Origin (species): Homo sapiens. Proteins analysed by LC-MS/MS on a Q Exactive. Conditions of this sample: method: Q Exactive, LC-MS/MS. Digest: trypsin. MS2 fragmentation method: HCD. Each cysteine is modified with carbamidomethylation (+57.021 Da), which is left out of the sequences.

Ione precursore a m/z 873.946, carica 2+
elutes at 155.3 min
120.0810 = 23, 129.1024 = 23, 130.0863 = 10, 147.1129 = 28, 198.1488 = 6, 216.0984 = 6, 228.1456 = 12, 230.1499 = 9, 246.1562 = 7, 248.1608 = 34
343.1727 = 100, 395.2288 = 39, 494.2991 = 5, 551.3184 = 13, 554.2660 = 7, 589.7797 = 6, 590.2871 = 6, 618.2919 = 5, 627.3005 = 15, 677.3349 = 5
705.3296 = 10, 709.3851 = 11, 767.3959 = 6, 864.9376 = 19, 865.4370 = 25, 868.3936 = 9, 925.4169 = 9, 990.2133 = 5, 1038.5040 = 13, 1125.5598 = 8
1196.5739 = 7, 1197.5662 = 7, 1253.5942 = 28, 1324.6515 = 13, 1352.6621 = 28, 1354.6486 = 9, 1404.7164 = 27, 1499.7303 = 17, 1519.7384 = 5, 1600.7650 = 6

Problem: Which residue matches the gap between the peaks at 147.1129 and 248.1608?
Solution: Gap of 101.0479 observed, consistent with residue mass 101.0477 for threonine (T).

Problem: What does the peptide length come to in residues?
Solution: Number of residues: 16.

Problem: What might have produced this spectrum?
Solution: RAN[Deamidated]NTFYGLSAGVFTK
Confidence: high

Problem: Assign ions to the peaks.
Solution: 120.0810 [imm. F]; 129.1024 [y1-H2O]; 130.0863 [y1-NH3]; 147.1129 [y1]; 216.0984 [int NT]; 228.1456 [b2]; 230.1499 [y2-H2O]; 248.1608 [y2]; 343.1727 [b3]; 395.2288 [y3]; 494.2991 [y4]; 551.3184 [y5]; 554.2660 [b10-H2O(2+)]; 589.7797 [b11-H2O(2+)]; 618.2919 [b12-H2O(2+)]; 627.3005 [b12(2+)]; 677.3349 [a6]; 705.3296 [b6]; 709.3851 [y7]; 864.9376 [p-H2O(2+)]; 865.4370 [p-NH3(2+)]; 868.3936 [b7]; 925.4169 [b8]; 1038.5040 [b9]; 1196.5739 [b11]; 1253.5942 [b12]; 1352.6621 [b13]; 1404.7164 [y13]; 1499.7303 [b14]; 1519.7384 [y14]; 1600.7650 [b15]